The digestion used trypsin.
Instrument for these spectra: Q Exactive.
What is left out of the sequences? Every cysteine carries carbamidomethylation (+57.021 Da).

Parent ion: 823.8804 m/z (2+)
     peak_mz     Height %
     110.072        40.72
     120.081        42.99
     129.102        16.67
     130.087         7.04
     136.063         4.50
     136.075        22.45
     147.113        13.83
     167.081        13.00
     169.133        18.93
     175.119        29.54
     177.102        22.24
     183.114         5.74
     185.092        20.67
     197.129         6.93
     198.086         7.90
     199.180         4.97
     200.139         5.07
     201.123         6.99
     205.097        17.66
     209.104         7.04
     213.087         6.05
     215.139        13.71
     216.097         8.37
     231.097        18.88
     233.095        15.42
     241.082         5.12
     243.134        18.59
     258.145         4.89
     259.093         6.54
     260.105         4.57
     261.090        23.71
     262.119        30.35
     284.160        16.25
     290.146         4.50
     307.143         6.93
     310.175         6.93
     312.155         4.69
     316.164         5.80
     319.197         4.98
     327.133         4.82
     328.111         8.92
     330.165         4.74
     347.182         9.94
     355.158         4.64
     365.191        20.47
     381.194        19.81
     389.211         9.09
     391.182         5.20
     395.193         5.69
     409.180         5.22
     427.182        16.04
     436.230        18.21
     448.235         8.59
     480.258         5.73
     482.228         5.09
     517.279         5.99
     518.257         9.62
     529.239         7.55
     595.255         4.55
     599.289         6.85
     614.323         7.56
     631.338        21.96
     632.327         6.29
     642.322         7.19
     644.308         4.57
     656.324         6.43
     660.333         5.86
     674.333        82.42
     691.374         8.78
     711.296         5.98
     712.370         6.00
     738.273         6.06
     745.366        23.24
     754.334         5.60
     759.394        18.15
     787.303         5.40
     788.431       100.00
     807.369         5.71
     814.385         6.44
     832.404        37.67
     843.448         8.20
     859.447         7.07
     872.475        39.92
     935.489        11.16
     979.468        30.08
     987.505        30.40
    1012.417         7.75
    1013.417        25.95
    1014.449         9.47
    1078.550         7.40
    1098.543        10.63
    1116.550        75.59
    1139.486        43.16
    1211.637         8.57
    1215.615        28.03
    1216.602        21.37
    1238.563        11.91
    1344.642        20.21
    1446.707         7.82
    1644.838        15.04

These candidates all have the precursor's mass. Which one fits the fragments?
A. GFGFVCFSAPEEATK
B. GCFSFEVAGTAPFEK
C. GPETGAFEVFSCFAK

Which one? A, GFGFVCFSAPEEATK. b and y ions that find a matching peak: 12 for A, 1 for B and 1 for C.

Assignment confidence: very strong
Peaks accounted for: 147.11 is y1, 319.20 is y3, 448.24 is y4, 674.33 is y6, 745.37 is y7, 832.40 is y8, 979.47 is y9, 1139.49 is y10, 1238.56 is y11, 205.10 is b2, 262.12 is b3, 409.18 is b4, 129.10 is y1-H2O, 130.09 is y1-NH3, 656.32 is y6-H2O, 814.39 is y8-H2O, 391.18 is b4-H2O, 177.10 is a2, 427.18 is internal APEE, 120.08 is F immonium
Likely also present: LSTEVEDLQIEVDR, 2+, precursor 823.42. Ions: 175.12 is y1, 201.12 is b2, 290.15 is y2, 389.21 is y3, 518.26 is y4, 631.34 is y5, 759.39 is y6, 872.48 is y7, 987.51 is y8, 1116.55 is y9, 1215.62 is y10